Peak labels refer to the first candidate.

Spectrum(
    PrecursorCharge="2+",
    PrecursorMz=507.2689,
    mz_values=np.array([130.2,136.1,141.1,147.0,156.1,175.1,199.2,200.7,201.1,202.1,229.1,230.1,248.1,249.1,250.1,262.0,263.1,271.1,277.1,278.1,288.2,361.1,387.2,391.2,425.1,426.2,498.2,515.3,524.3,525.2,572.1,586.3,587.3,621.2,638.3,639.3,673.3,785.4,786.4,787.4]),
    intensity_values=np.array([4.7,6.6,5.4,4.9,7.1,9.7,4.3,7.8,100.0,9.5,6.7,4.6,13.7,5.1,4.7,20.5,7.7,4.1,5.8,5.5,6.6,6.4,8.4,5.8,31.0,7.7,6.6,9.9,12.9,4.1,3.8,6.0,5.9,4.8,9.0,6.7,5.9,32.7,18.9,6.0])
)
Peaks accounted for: 147.0 (y1 +K) | 248.1 (y2 +T) | 361.1 (y3 +L) | 524.3 (y4 +Y) | 638.3 (y5 +N) | 785.4 (y6 +F) | 229.1 (b2 +DI) | 621.2 (y5-NH3) | 201.1 (a2) | 498.2 (p-H2O 2+) | 136.1 (imm(Y)) | 525.2 (y4 iso1) | 786.4 (y6 iso1)
Candidate: DIFNYLTK
Reliability: 0.99
Modified residues: none
Molecular formula: C48H72N10O14
Theoretical neutral mass: 1012.5229 Da
Mass error: +0.3 ppm
Intensity explained: 52%
Bonds covered: 6 of 7
Protein: Methyltransferase type 11 (Tery_1357, Q116A4)
Location: 140-147
Taxon: Trichodesmium erythraeum

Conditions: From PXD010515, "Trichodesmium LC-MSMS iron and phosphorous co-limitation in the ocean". Species sampled: Trichodesmium erythraeum IMS101. The sample: strain: IMS101. enzyme=trypsin. Acquisition instrument: Orbitrap Fusion. Low-resolution MS/MS; allow 0.5 m/z on fragment masses.